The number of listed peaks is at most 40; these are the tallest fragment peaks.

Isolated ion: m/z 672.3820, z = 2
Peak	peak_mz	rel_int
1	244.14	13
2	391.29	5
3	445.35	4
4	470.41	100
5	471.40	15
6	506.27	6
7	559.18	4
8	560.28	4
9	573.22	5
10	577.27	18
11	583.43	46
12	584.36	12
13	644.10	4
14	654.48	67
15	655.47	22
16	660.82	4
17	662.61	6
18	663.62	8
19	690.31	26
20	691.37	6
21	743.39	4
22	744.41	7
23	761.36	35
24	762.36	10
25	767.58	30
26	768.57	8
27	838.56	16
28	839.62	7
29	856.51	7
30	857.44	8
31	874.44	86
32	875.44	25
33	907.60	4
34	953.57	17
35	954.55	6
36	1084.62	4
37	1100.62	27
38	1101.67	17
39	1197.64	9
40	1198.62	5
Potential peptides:
1. DQFDALALPILK: very strong
Share of listed intensity explained: 95%
Bonds covered: 9 of 11
Neutral mass: 1342.749 Da
Order not shown by the fragments: D1-Q2, P9-I10
Assignments: {"244.14": "b2", "391.29": "b3", "470.41": "y4", "471.40": "y4 isotope", "506.27": "b4", "559.18": "b5-H2O", "577.27": "b5", "583.43": "y5", "584.36": "y5 isotope", "654.48": "y6", "655.47": "y6 isotope", "663.62": "p-H2O++", "690.31": "b6", "691.37": "b6 isotope", "743.39": "b7-H2O", "744.41": "b7-NH3", "761.36": "b7", "762.36": "b7 isotope", "767.58": "y7", "768.57": "y7 isotope", "838.56": "y8", "839.62": "y8 isotope", "856.51": "b8-H2O", "857.44": "b8-NH3", "874.44": "b8", "875.44": "b8 isotope", "953.57": "y9", "1084.62": "b10", "1100.62": "y10", "1101.67": "y10 isotope", "1197.64": "b11", "1198.62": "b11 isotope"}

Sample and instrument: The study covers Bathymodiolus thermophilus and Bathymodiolus azoricus. Experimental condition: material: gill tissue. Peptides were produced with trypsin as the protease. Fragment masses are of low resolution, good to about 0.5 m/z.